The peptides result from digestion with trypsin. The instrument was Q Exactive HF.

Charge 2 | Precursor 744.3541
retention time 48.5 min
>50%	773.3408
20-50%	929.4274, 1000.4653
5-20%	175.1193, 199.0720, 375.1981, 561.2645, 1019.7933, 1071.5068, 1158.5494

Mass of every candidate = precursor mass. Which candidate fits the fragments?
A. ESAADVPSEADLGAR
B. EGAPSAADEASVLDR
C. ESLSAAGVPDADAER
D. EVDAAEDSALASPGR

The peptide is ESLSAAGVPDADAER (C).

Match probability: 99%
Fragment matches:
175.1193,y1
199.0720,b2-H2O
375.1981,y3
561.2645,y5
773.3408,y7
929.4274,y9
1000.4653,y10
1071.5068,y11
1158.5494,y12